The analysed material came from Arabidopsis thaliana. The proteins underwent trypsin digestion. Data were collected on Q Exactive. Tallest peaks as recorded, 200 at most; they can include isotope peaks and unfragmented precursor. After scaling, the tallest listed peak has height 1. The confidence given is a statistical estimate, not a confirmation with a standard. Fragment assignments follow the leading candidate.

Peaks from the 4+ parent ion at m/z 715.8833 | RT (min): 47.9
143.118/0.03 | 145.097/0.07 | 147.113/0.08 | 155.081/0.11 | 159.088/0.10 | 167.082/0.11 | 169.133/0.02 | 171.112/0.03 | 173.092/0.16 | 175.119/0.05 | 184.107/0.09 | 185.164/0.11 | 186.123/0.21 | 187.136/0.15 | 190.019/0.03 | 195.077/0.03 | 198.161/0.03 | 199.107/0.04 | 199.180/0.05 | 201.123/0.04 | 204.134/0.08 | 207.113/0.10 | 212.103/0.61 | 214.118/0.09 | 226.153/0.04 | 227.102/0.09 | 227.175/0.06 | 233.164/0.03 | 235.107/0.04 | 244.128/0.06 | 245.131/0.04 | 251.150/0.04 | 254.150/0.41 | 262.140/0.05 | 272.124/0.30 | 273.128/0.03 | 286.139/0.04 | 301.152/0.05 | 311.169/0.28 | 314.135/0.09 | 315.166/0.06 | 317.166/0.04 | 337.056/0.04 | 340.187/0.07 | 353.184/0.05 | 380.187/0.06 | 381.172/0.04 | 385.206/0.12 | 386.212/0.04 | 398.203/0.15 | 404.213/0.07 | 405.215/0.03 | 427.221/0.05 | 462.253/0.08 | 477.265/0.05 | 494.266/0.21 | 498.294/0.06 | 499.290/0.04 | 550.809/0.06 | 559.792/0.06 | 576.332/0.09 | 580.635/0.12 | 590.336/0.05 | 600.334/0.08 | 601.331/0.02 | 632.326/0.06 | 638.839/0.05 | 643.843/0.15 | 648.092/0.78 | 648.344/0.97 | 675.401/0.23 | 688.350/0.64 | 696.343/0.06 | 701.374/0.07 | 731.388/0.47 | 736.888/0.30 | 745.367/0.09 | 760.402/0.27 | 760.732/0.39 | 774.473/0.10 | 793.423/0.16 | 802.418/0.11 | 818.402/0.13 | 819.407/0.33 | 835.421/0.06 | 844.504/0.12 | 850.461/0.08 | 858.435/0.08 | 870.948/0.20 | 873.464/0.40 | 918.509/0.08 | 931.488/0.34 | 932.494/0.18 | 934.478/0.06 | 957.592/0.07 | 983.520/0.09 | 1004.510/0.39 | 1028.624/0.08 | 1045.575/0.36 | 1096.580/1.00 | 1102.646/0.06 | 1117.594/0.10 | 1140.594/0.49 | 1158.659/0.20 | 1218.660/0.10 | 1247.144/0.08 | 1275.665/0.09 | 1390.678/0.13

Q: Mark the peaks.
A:
| m/z | ion |
|---|---|
| 147.113 | y1 |
| 262.140 | y2 |
| 462.253 | y4 |
| 688.350 | y6 |
| 873.464 | y8 |
| 1004.510 | y9 |
| 1117.594 | y10 |
| 1275.665 | y12 |
| 1390.678 | y13 |
| 745.367 | y14^2+ |
| 580.635 | y16^3+ |
| 983.520 | y18^2+ |
| 1096.580 | y20^2+ |
| 731.388 | y20^3+ |
| 760.402 | y21^3+ |
| 648.092 | y24^4+ |
| 173.092 | b2 |
| 793.423 | b15^2+ |
| 244.128 | y2-H2O |
| 155.081 | b2-H2O |
| 254.150 | b3-H2O |
| 145.097 | a2 |
| 301.152 | internal NVS |
| 311.169 | internal VPN |
| 314.135 | internal SPE |
| 340.187 | internal PEL |
| 398.203 | internal PNVS |
| 648.344 | y24^4+ 13C |
| 760.732 | y21^3+ 13C |

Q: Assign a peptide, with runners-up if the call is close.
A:
* ATVPNVSPELLHLVDSAIMGKPESLDK | 99%